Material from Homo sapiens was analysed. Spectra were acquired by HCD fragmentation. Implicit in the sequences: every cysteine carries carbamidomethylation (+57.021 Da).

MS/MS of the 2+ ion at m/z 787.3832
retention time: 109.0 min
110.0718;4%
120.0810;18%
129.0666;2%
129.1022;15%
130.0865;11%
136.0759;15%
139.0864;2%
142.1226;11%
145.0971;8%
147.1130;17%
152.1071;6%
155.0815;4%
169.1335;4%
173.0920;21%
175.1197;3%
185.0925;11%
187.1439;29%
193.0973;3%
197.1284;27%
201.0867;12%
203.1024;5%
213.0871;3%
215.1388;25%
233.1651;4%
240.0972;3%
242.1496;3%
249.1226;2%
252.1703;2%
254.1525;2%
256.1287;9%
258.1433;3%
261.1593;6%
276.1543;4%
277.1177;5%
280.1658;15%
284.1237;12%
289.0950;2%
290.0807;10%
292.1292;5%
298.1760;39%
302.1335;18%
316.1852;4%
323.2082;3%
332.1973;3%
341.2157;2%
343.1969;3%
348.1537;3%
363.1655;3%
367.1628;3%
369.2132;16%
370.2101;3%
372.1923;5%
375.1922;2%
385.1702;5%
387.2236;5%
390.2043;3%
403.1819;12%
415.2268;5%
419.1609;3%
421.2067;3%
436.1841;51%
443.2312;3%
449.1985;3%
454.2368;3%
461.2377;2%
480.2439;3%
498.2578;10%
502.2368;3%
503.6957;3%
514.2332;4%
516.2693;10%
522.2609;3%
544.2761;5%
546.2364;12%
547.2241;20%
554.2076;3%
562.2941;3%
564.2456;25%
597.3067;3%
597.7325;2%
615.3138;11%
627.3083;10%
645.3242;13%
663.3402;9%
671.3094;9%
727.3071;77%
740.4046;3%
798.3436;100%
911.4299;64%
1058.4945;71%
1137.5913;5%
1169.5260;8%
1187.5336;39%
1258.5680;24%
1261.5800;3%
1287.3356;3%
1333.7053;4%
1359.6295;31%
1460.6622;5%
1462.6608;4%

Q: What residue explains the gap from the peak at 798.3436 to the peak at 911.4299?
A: Difference 113.0863, in line with leucine or isoleucine (L/I) (residue mass 113.0841).

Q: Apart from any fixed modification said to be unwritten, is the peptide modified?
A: No modifications to list.

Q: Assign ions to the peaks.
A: 120.0810 is imm F; 129.1022 is y1-H2O+; 130.0865 is y1-NH3+; 136.0759 is imm Y; 145.0971 is int(TA-CO); 147.1130 is y1+; 155.0815 is int(TA-H2O); 173.0920 is int(TA); 185.0925 is int(TT-H2O); 187.1439 is a2+; 197.1284 is b2-H2O+; 201.0867 is int(AE); 203.1024 is int(TT); 215.1388 is b2+; 233.1651 is int(FL-CO); 249.1226 is int(EF-CO); 258.1433 is y2-H2O+; 261.1593 is int(FL); 276.1543 is y2+; 277.1177 is int(EF); 284.1237 is int(TAE-H2O); 289.0950 is int(QC); 290.0807 is int(CE); 292.1292 is int(YQ); 298.1760 is b3-H2O+; 302.1335 is int(TAE); 316.1852 is b3+; 332.1973 is int(FLA); 348.1537 is int(AEF); 363.1655 is int(AYQ); 369.2132 is b4-H2O+; 372.1923 is int(EFL-H2O); 387.2236 is b4+; 390.2043 is int(EFL); 403.1819 is int(TTAE); 419.1609 is y3-NH3+; 436.1841 is y3+; 461.2377 is int(AEFL); 498.2578 is b5-H2O+; 516.2693 is b5+; 546.2364 is y4-H2O+; 547.2241 is y4-NH3+; 564.2456 is y4+; 645.3242 is b6-H2O+; 663.3402 is b6+; 671.3094 is y11-H2O++; 727.3071 is y5+; 798.3436 is y6+; 911.4299 is y7+; 1058.4945 is y8+; 1169.5260 is y9-H2O+; 1187.5336 is y9+; 1258.5680 is y10+; 1359.6295 is y11+; 1460.6622 is y12+

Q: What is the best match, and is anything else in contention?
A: LTTAEFLAYQCEK (confident)